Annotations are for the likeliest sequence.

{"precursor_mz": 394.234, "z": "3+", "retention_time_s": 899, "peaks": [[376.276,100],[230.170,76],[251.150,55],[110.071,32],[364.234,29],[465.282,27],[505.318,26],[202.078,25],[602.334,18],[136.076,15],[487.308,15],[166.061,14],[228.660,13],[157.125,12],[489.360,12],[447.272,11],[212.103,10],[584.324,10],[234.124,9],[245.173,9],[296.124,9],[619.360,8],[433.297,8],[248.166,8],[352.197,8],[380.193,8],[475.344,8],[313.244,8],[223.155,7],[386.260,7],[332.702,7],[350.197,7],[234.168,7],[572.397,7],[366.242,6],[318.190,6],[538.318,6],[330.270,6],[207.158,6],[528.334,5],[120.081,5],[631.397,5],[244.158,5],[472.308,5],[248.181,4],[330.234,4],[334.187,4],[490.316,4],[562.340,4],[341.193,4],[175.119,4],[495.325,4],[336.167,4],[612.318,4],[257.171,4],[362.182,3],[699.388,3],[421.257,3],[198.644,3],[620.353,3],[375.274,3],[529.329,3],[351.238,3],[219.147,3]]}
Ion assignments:
y1 376.28
cleaved tag 230.17
b2 251.15
H immonium 110.07
b3 364.23
b4 465.28
y2 505.32
y3-NH3 602.33
y2-H2O 487.31
b4-H2O 447.27
int PN 212.10
y3 619.36
int HIT 352.20
a2 223.16
y4-NH3++ 350.20
y2-H2O++ 244.16
int HIT-H2O 334.19
b5 562.34
y4-NH3 699.39
Putative IDs:
1) IHITPNEK(+229.16) (prob. 99%)
Modifications: a TMT 6/10/11-plex tag on K8
Chemical formula: C50[13C]4H90N13[15N]O15
Calculated monoisotopic mass: 1179.6815 Da
Intensity explained: 59%
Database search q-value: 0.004
Neutral mass: 1179.680 Da
Order not shown by the fragments: I1-H2

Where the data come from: Organism(s): Chryseobacterium sp. P567. Conditions of this sample: strain: WX1; material: cells; time: 24 h; medium: doxycycline degradation medium. Protease for the digest: trypsin. Spectra from Orbitrap Exploris 480, fragmentation method HCD.